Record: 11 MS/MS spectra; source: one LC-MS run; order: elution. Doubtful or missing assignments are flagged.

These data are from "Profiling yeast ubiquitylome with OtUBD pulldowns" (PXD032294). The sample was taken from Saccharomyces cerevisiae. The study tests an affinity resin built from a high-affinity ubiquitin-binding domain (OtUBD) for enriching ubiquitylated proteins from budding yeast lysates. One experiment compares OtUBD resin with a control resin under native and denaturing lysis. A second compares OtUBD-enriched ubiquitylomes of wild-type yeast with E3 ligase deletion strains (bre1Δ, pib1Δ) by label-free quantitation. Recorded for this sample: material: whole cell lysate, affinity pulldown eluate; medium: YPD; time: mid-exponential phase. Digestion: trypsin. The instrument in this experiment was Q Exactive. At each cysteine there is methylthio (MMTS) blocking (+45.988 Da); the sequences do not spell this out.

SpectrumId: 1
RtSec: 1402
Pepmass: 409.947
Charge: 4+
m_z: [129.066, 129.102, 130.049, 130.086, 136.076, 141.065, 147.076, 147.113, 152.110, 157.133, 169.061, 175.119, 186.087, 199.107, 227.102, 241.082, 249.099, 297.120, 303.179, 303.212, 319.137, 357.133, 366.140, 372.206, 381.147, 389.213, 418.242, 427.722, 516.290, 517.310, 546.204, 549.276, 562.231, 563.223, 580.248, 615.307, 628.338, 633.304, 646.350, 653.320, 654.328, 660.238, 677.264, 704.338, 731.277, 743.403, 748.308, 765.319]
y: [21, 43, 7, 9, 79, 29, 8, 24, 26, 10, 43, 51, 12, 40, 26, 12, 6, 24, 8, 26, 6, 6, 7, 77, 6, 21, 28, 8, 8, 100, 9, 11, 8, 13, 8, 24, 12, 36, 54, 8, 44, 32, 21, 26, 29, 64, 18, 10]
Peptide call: EGQEHNAQPEVDRK
Est. probability: 0.90
Calculated monoisotopic mass: 1635.7601 Da
Intensity explained: 56%
From protein: Family of serine hydrolases 3 (FSH3, Q99369)
Residues: 232-245
Ion assignments: 147.113 y1 | 303.212 y2 | 152.110 y2(2+) | 418.242 y3 | 517.310 y4 | 646.350 y5 | 743.403 y6 | 372.206 y6(2+) | 129.102 y1-18 | 130.086 y1-17 | 628.338 y5-18 | 427.722 y7-17(2+) | 169.061 b2-18 | 297.120 b3-18 | 563.223 b5-18 | 677.264 b6-18 | 748.308 b7-18 | 186.087 internal GQ | 199.107 internal PE-28 | 227.102 internal PE

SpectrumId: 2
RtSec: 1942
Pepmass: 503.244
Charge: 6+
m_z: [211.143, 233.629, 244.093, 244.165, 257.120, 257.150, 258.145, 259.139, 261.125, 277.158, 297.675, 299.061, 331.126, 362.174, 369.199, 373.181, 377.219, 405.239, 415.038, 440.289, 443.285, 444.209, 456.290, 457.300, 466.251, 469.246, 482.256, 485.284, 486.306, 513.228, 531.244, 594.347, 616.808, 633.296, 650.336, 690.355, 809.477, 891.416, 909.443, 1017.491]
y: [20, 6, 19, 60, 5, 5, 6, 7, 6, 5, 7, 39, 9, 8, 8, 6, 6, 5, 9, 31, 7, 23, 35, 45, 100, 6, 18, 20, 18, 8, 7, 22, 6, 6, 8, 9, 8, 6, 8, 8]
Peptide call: LSNESQPLLNHDDHDHSHESKKPGHR
Est. probability: 0.90
Calculated monoisotopic mass: 3013.4139 Da
Intensity explained: 36%
From protein: Vacuolar zinc transporter ZRC1 (ZRC1, P20107)
Residues: 203-228
Ion assignments: 369.199 y3 | 466.251 y4 | 233.629 y4(2+) | 594.347 y5 | 297.675 y5(2+) | 809.477 y7 | 405.239 y7(2+) | 650.336 y11(2+) | 891.416 y15(2+) | 444.209 b4 | 531.244 b5 | 513.228 b5-18 | 331.126 internal SNE | 690.355 internal PLLNHD

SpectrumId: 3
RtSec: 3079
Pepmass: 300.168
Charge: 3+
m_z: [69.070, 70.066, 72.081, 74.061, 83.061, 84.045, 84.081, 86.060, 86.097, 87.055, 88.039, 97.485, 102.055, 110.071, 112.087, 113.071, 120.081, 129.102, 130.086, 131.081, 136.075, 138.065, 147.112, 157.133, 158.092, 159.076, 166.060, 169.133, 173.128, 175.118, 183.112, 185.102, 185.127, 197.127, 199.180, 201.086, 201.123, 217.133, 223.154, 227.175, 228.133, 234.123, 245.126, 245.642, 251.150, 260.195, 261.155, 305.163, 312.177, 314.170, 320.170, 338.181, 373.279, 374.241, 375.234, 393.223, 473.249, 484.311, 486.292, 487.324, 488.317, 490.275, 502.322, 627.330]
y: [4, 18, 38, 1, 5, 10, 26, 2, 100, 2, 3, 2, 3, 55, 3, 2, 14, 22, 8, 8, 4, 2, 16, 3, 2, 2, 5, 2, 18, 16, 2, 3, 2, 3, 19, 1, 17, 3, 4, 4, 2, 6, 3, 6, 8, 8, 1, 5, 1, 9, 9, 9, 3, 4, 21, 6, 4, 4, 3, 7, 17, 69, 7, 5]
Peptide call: ASLHPFAR
Est. probability: 0.99
Calculated monoisotopic mass: 897.4821 Da
Intensity explained: 58%
From protein: Phosphatidylinositol 4-kinase STT4 (STT4, P37297)
Residues: 1231-1238
Ion assignments: 175.118 y1 | 393.223 y3 | 490.275 y4 | 245.642 y4(2+) | 627.330 y5 | 314.170 y5(2+) | 159.076 b2 | 158.092 y1-17 | 473.249 y4-17 | 131.081 a2 | 173.128 internal SL-28 | 183.112 internal SL-18 | 201.123 internal SL | 217.133 internal PF-28 | 223.154 internal LH-28 | 245.126 internal PF | 251.150 internal LH | 320.170 internal SLH-18 | 338.181 internal SLH | 70.066 imm P | 86.097 imm L/I | 110.071 imm H | 112.087 imm R-17 | 120.081 imm F

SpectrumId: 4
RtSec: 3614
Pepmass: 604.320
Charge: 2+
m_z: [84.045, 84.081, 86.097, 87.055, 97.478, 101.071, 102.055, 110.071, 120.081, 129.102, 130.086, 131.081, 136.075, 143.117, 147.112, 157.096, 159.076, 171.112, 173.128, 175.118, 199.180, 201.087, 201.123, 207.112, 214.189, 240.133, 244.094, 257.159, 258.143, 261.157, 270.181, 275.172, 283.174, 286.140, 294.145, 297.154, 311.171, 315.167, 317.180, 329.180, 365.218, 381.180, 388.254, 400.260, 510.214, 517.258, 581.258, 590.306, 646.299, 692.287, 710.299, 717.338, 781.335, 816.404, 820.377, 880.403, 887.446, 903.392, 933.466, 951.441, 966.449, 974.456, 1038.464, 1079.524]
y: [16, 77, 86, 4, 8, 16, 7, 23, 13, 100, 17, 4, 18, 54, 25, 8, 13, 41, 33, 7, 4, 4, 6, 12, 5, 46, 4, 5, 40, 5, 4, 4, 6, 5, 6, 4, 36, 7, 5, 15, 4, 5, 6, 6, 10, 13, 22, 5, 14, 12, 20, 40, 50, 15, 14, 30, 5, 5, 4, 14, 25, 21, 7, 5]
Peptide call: KINFDSDIQK
Est. probability: 0.99
Calculated monoisotopic mass: 1206.6245 Da
Intensity explained: 41%
From protein: Serine/threonine-protein kinase PSK2 (PSK2, Q08217)
Residues: 208-217
Ion assignments: 147.112 y1 | 275.172 y2 | 388.254 y3 | 590.306 y5 | 966.449 y8 | 1079.524 y9 | 820.377 b7 | 933.466 b8 | 129.102 y1-18 | 130.086 y1-17 | 257.159 y2-18 | 258.143 y2-17 | 214.189 a2 | 84.045 imm Q-17 | 84.081 imm K-17 | 86.097 imm L/I | 87.055 imm N | 101.071 imm Q | 120.081 imm F

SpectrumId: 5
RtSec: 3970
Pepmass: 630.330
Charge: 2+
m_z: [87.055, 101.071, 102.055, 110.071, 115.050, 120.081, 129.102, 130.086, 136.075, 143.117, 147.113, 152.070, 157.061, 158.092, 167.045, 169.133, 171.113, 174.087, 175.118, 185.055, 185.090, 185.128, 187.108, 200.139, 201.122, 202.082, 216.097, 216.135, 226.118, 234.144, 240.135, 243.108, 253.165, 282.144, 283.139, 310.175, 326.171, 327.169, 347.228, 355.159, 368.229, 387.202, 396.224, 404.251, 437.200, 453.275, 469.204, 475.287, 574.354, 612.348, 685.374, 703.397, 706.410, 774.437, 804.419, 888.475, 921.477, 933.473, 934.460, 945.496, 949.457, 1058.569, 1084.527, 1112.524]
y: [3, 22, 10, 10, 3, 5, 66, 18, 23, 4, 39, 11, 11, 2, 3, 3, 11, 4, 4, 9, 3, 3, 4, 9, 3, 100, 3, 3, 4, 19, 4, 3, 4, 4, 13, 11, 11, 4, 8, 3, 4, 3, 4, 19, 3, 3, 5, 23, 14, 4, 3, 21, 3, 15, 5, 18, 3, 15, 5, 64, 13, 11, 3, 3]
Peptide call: SNIGNAEVAGLSK
Est. probability: 0.99
Calculated monoisotopic mass: 1258.6517 Da
Intensity explained: 66%
From protein: High-affinity nicotinic acid transporter (TNA1, P53322)
Residues: 108-120
Ion assignments: 147.113 y1 | 234.144 y2 | 347.228 y3 | 404.251 y4 | 475.287 y5 | 574.354 y6 | 703.397 y7 | 774.437 y8 | 888.475 y9 | 945.496 y10 | 1058.569 y11 | 202.082 b2 | 129.102 y1-18 | 130.086 y1-17 | 216.135 y2-18 | 185.055 b2-17 | 355.159 b4-17 | 469.204 b5-17 | 174.087 a2 | 143.117 internal IG-28 | 171.113 internal IG | 201.122 internal LS | 243.108 internal GNA | 87.055 imm N | 102.055 imm E

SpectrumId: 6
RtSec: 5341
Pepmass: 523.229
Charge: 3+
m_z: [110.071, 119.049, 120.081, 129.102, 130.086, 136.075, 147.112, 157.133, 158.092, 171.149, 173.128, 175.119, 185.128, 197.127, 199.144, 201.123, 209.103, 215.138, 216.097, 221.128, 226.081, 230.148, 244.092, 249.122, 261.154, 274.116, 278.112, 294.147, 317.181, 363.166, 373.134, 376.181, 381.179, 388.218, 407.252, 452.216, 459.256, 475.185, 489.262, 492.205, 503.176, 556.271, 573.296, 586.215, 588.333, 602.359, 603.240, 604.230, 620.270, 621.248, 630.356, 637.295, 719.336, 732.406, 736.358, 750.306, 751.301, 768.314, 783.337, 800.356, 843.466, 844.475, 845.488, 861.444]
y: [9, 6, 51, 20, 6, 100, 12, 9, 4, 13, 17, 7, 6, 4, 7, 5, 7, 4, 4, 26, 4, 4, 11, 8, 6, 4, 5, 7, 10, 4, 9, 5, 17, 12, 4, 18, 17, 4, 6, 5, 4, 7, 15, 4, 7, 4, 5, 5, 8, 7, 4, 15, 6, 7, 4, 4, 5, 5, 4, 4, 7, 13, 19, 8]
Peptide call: TFNEEFYNAASM[Oxidation]K
Est. probability: 0.99
Calculated monoisotopic mass: 1566.6661 Da
Intensity explained: 66%
From protein: Protein ECM21 (ECM21, P38167)
Residues: 362-374
Ion assignments: 147.112 y1 | 294.147 y2 | 381.179 y3 | 452.216 y4 | 637.295 y6 | 800.356 y7 | 249.122 b2 | 363.166 b3 | 492.205 b4 | 621.248 b5 | 768.314 b6 | 129.102 y1-18 | 130.086 y1-17 | 230.148 y2-64 | 317.181 y3-64 | 388.218 y4-64 | 459.256 y5-64 | 573.296 y6-64 | 620.270 y6-17 | 736.358 y7-64 | 783.337 y7-17 | 475.185 b4-17 | 603.240 b5-18 | 750.306 b6-18 | 221.128 a2 | 216.097 internal NE-28 | 226.081 internal NE-18 | 244.092 internal NE | 278.112 internal YN | 373.134 internal NEE | 120.081 imm F | 136.075 imm Y

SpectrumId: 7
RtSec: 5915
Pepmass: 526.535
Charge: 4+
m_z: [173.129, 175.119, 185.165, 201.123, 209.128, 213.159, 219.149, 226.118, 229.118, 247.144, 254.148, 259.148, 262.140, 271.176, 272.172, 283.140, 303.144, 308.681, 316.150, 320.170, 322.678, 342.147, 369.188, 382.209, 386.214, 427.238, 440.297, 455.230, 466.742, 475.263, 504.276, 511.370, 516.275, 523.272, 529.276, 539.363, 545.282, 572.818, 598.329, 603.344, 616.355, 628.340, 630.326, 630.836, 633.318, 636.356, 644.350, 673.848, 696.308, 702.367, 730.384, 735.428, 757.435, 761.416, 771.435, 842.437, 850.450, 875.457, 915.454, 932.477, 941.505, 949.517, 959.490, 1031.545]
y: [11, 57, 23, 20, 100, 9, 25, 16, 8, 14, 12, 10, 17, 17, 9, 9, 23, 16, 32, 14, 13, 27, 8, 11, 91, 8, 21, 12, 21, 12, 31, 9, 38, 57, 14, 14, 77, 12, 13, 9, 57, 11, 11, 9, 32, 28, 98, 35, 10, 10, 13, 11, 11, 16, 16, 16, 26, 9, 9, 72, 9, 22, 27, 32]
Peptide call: YRPQVLSDIVGNKETIDR
Est. probability: 0.99
Calculated monoisotopic mass: 2102.1120 Da
Intensity explained: 55%
From protein: Replication factor C subunit 4 (RFC4, P40339)
Residues: 15-32
Ion assignments: 175.119 y1 | 504.276 y4 | 633.318 y5 | 761.416 y6 | 875.457 y7 | 932.477 y8 | 466.742 y8(2+) | 1031.545 y9 | 516.275 y9(2+) | 572.818 y10(2+) | 630.326 y11(2+) | 673.848 y12(2+) | 730.384 y13(2+) | 320.170 b2 | 545.282 b4 | 644.350 b5 | 322.678 b5(2+) | 757.435 b6 | 959.490 b8 | 915.454 y8-17 | 303.144 b2-17 | 842.437 b15-17(2+) | 616.355 a5 | 173.129 internal LS-28 | 185.165 internal VL-28 | 201.123 internal LS | 213.159 internal VL | 226.118 internal PQ | 229.118 internal DI | 316.150 internal LSD

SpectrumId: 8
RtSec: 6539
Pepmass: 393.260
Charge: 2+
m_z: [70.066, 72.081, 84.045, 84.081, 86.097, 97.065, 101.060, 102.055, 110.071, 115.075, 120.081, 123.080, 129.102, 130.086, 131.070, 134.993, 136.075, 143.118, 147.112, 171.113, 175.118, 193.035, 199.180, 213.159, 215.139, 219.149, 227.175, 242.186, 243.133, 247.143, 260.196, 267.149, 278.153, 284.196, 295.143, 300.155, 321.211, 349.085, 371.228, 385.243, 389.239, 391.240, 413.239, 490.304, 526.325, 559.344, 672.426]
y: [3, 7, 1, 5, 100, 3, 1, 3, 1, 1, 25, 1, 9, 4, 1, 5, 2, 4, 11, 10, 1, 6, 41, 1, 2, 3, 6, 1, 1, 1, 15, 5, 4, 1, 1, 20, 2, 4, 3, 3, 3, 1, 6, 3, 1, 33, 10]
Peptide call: LLGLEIK
Est. probability: 0.50
Competing matches: ILGLEIK (0.50)
Ion assignments under the best match: 147.112 y1 | 260.196 y2 | 389.239 y3 | 559.344 y5 | 672.426 y6 | 227.175 b2 | 284.196 b3 | 526.325 b5 | 129.102 y1-18 | 130.086 y1-17 | 242.186 y2-18 | 371.228 y3-18 | 199.180 a2 | 143.118 internal LG-28 | 171.113 internal LG | 215.139 internal LE-28 | 243.133 internal LE | 300.155 internal GLE | 413.239 internal LGLE | 84.045 imm E-18 | 84.081 imm K-17 | 86.097 imm L/I | 102.055 imm E

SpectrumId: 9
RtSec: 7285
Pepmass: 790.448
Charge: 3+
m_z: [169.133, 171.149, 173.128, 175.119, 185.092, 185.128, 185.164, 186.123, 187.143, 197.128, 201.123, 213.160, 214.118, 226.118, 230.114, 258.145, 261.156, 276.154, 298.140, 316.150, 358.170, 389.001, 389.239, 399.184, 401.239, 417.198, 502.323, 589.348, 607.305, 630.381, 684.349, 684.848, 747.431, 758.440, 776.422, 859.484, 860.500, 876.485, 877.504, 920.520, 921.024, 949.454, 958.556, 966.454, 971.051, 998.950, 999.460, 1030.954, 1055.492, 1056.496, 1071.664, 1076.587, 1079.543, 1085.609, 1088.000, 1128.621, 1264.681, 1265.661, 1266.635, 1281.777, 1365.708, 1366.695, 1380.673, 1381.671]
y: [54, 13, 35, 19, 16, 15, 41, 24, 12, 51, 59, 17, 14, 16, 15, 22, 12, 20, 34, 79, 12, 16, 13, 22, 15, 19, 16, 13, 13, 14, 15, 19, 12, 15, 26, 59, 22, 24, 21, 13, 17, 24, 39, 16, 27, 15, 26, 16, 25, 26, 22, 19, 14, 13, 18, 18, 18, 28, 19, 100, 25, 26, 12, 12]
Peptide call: ISDLTSTQNKPLLVTQQLIEK
Est. probability: 0.99
Calculated monoisotopic mass: 2368.3213 Da
Intensity explained: 41%
From protein: Triacylglycerol lipase 4 (TGL4, P36165)
Residues: 5-25
Ion assignments: 276.154 y2 | 389.239 y3 | 502.323 y4 | 630.381 y5 | 758.440 y6 | 859.484 y7 | 958.556 y8 | 1281.777 y11 | 920.520 y16(2+) | 971.051 y17(2+) | 1128.621 y20(2+) | 201.123 b2 | 316.150 b3 | 258.145 y2-18 | 1076.587 y19-17(2+) | 298.140 b3-18 | 173.128 a2 | 358.170 internal TQQ | 417.198 internal SDLT | 921.024 y16(2+) 13C

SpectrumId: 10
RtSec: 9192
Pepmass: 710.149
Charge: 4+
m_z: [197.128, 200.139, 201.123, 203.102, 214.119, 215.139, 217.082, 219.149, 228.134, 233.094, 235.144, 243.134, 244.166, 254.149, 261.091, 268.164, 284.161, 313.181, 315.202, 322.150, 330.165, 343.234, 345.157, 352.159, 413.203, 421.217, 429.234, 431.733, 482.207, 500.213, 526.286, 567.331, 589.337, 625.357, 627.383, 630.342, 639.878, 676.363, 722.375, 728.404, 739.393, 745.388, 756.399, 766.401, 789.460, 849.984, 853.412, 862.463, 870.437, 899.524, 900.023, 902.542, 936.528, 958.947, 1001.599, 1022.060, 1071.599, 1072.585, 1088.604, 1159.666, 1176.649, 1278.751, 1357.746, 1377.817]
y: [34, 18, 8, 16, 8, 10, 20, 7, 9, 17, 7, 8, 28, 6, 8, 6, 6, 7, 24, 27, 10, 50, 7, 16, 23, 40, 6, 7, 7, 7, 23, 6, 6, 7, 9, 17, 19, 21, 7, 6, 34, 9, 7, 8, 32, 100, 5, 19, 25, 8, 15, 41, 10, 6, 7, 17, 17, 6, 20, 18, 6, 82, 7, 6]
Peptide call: VAPVSEIVNMVPSHVPQVLINRDPVK
Est. probability: 0.90
Calculated monoisotopic mass: 2836.5633 Da
Intensity explained: 45%
From protein: NAD-dependent histone deacetylase SIR2 (SIR2, P06700)
Residues: 476-501
Ion assignments: 343.234 y3 | 728.404 y6 | 1278.751 y11 | 639.878 y11(2+) | 1377.817 y12 | 849.984 y15(2+) | 899.524 y16(2+) | 1022.060 y18(2+) | 1071.599 y19(2+) | 268.164 b3 | 722.375 b14-17(2+) | 284.161 internal PVS | 322.150 internal PSH | 330.165 internal SEI | 345.157 internal VNM | 413.203 internal PVSE | 421.217 internal VPSH | 429.234 internal VSEI | 526.286 internal PVSEI | 625.357 internal PVSEIV | 900.023 y16(2+) 13C

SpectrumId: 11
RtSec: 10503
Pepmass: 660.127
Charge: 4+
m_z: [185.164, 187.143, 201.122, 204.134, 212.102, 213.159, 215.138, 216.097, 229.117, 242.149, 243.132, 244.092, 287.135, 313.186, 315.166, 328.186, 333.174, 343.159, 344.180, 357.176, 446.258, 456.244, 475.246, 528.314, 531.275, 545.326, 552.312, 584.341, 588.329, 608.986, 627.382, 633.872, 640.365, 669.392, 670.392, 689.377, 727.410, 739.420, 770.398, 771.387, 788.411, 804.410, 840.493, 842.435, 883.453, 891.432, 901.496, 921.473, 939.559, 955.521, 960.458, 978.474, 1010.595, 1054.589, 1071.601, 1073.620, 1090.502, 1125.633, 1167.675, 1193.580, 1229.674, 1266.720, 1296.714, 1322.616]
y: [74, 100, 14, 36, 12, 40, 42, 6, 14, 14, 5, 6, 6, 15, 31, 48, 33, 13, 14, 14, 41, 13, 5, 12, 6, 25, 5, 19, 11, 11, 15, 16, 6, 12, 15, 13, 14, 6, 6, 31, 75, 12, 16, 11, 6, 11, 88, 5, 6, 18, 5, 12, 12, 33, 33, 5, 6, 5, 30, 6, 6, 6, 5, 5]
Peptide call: VLDPSKPFLGLVAASAGILQDVIEGK
Est. probability: 0.99
Calculated monoisotopic mass: 2636.4789 Da
Intensity explained: 72%
From protein: CTP synthase 1 (URA7, P28274)
Residues: 542-567
Ion assignments: 204.134 y2 | 333.174 y3 | 446.258 y4 | 545.326 y5 | 788.411 y7 | 901.496 y8 | 1071.601 y10 | 1229.674 y12 | 213.159 b2 | 328.186 b3 | 640.365 b6 | 1054.589 b10 | 1167.675 b11 | 584.341 b11(2+) | 633.872 b12(2+) | 669.392 b13(2+) | 315.166 y3-18 | 770.398 y7-18 | 771.387 y7-17 | 739.420 b15-18(2+) | 185.164 a2 | 201.122 internal LD-28 | 215.138 internal IE-28 | 216.097 internal SAG | 229.117 internal LD | 242.149 internal LQ | 243.132 internal IE | 244.092 internal QD | 287.135 internal ASAG | 313.186 internal PSK | 343.159 internal QDV | 357.176 internal LQD | 456.244 internal LQDV | 528.314 internal PFLGL | 627.382 internal PFLGLV | 670.392 internal PSKPFL